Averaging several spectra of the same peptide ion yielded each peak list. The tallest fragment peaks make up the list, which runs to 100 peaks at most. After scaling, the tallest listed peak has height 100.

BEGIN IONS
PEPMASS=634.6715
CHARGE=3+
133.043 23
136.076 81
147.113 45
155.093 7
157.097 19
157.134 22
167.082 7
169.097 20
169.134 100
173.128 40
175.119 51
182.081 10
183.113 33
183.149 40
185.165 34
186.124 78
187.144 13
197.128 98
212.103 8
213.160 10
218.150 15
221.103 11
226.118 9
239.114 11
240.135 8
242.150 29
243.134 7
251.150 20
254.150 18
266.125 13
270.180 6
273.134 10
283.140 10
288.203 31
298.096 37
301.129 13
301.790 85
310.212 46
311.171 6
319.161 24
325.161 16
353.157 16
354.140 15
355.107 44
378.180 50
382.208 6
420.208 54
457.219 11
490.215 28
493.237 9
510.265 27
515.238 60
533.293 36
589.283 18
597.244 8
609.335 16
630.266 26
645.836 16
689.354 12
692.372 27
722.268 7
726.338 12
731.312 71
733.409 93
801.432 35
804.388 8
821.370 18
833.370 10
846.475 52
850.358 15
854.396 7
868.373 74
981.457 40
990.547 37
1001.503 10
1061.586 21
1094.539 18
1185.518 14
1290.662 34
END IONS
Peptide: VGGPAQVTMAGSIVTLTGDK
Reliability: 0.99
Share of listed intensity explained: 24%
Bonds covered: 12 of 19
Protein: Putative aminopeptidase SgcX (sgcX, P39366)
Residues the ladder does not order: V1-G2, G3-P4, T8-M9, G11-I13, V14-T15, G18-D19
Peak assignments: 147.11 = y1 +K, 319.16 = y3 +GD, 420.21 = y4 +T, 533.29 = y5 +L, 733.41 = y7 +VT, 990.55 = y10 +GSI, 1061.59 = y11 +A, 157.10 = b2 +VG, 311.17 = b4 +GP, 382.21 = b5 +A, 510.27 = b6 +Q, 609.34 = b7 +V, 493.24 = b6-NH3, 692.37 = b8-H2O, 186.12 = a3, 212.10 = int. GGP, 226.12 = int. GPA, 283.14 = int. GGPA

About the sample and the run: The sample originates from Escherichia coli. MS2 fragmentation method: HCD.